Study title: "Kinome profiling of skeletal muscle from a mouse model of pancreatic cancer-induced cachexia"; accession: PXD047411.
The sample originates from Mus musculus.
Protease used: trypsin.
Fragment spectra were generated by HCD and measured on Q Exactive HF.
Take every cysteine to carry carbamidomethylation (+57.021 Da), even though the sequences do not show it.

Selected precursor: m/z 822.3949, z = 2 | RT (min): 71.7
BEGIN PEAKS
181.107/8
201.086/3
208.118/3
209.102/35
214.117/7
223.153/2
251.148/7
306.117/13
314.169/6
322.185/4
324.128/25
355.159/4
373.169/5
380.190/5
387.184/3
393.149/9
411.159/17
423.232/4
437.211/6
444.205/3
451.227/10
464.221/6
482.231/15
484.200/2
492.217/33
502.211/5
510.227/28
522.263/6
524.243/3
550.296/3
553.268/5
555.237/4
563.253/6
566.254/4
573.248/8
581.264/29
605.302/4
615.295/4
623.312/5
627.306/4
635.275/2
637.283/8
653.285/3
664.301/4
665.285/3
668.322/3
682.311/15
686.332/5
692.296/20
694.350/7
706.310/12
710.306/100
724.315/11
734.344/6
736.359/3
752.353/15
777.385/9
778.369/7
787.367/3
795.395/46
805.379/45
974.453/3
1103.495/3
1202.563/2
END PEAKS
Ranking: {"VNVEVEFAEPEPER": "90%"}
PTMs: none; Formula: C72H110N18O26; Calculated monoisotopic mass: 1642.7839 Da; Intensity explained: 3%; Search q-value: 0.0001; Source protein: Titin (Ttn, A2ASS6); Protein's organism: Mus musculus; Residues whose order the peaks leave open: V1-N2, V3-E4, F7-E9, P10-R14
Marked peaks: y5 = 627.306 | y8 = 974.453 | y9 = 1103.495 | y10 = 1202.563 | b2 = 214.117